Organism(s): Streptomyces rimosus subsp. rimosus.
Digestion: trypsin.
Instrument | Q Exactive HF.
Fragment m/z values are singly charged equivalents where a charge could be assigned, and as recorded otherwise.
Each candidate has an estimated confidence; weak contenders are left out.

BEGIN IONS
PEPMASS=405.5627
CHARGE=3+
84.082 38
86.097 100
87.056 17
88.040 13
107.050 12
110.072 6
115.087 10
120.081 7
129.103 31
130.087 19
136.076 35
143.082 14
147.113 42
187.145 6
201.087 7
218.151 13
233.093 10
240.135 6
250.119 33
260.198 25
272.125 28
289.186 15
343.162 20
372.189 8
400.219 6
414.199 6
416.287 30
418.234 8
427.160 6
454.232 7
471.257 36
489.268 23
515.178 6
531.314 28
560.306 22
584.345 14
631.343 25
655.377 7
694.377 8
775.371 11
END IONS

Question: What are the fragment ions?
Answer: imm(K-NH3) = 84.082; imm(L/I) = 86.097; imm(D) = 88.040; int(AA-CO) = 115.087; y1-H2O = 129.103; y1-NH3 = 130.087; int(AA) = 143.082; y1 = 147.113; int(AE) = 201.087; y2 = 218.151; b2-NH3 = 240.135; int(AAE) = 272.125; y3 = 289.186; int(QDV) = 343.162; b3 = 372.189; y4-H2O = 400.219; y4 = 418.234; b4-NH3 = 454.232; b4 = 471.257; y5 = 489.268; y6 = 560.306; b5 = 584.345; y7 = 631.343; b6 = 655.377

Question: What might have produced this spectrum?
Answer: KQDVIAAAEAAK
Confidence: firm
Close rivals: none

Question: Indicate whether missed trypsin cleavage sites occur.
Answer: The count is 1, after K1.

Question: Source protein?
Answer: Dihydrolipoamide acetyltransferase component of pyruvate dehydrogenase complex (dlaT, A0ABY3Z7Y8), residues 334 to 345.

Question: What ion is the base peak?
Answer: The ion imm(L/I) gives the peak at m/z 86.097; it corresponds to the immonium ion of leucine or isoleucine.